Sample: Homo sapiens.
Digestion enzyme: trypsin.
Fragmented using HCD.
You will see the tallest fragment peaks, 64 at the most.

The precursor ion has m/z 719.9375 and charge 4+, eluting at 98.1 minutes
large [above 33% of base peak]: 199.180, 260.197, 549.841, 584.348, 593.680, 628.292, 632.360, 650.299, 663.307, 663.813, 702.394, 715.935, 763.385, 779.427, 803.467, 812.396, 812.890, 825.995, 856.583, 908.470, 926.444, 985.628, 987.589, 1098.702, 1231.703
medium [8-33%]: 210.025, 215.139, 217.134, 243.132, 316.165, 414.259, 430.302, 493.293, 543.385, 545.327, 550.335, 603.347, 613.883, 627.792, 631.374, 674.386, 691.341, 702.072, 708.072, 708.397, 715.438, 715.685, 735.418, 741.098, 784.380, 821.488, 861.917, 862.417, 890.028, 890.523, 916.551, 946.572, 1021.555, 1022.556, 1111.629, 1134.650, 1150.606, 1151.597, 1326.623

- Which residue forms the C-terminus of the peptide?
  K = lysine.

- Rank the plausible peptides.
  * RTKKELASALKSALSGHLETVILGLLK (99%)

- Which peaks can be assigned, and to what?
  260.197 y(2) | 414.259 b(7)^2 | 430.302 y(4) | 493.293 b(9)^2 | 543.385 y(5) | 549.841 b(10)^2 | 593.680 b(17)^3 | 613.883 b(11)^2 | 631.374 b(18)^3 | 674.386 b(19)^3 | 708.072 b(20)^3 | 715.438 precursor-H2O^4 | 715.685 precursor-NH3^4 | 715.935 precursor-NH3^4 iso1 | 741.098 b(21)^3 | 821.488 b(16)^2 | 825.995 y(16)^2 | 856.583 y(8) | 890.028 b(17)^2 | 946.572 b(18)^2 | 985.628 y(9) | 1098.702 y(10)

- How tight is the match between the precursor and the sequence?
  Calc. m/z 719.9378, error -0.5 ppm.

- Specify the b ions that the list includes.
  b7, b9, b10, b11, b16, b17, b18, b19, b20 and b21.

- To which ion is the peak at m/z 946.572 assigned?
  The peak at m/z 946.572 is assigned to b(18)^2, which represents the first 18 residues (RTKKELASALKSALSGHL), charge 2+.